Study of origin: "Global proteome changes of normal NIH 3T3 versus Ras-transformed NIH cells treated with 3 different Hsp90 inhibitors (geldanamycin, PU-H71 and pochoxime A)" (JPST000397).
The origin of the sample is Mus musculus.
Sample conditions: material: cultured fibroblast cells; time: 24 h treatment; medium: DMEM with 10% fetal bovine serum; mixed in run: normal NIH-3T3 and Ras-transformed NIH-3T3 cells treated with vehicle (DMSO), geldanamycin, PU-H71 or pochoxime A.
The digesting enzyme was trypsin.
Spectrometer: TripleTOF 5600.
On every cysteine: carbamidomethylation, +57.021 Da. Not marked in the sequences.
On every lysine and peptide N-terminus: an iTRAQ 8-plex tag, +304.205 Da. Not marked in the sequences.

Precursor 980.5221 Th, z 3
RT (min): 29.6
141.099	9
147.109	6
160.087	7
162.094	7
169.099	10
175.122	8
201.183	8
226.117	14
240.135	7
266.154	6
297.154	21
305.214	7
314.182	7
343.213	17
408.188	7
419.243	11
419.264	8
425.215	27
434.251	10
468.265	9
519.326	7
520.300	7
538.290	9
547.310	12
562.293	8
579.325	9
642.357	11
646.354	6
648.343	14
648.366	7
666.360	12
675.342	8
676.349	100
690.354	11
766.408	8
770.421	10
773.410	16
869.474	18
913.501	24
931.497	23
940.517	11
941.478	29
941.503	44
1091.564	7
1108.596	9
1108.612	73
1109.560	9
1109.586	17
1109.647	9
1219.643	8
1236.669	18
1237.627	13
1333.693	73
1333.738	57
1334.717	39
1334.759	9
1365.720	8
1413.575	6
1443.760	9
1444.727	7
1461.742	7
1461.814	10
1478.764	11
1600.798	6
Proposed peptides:
- NQEPPAPAQQLQPQPAAVQGLEPAR | firm, 99%
Modifications: only the fixed ones
Chemical formula: C121[13C]7H207N38[15N]O40
Calculated monoisotopic mass: 2938.5568 Da
Error: -4.2 ppm
Explained intensity: 61%
Backbone bonds with an ion: 17 of 24
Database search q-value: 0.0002
Protein match: Putative divalent cation/proton antiporter TMEM165 (Tmem165, P52875)
Location: 43-67
Species: Mus musculus
Ions assigned:
- b3, 676.349
- y11, 1108.612
- y13, 1333.738
- b6, 941.503
- internal-PAQQ, 425.215
- a6, 913.501
- internal-PAQ, 297.154
- y8, 869.474
- y12, 1236.669
- b8, 1109.586
- y3, 343.213
- b4, 773.410
- internal-QP, 226.117
- b9, 1237.627
- b2, 547.310
- internal-PAQQLQ, 666.360
- y6, 642.357
- y9, 940.517
- b11, 1478.764
- y7, 770.421
- internal-PA, 169.099
- y14-H2O, 1443.760
- b9-H2O, 1219.643
- y1, 175.122
- b10, 1365.720
- b11-NH3, 1461.742
- internal-APA, 240.135
- a3, 648.366
- a2, 519.326
- cleaved tag, 305.214
- y14-NH3, 1444.727
- b8-H2O, 1091.564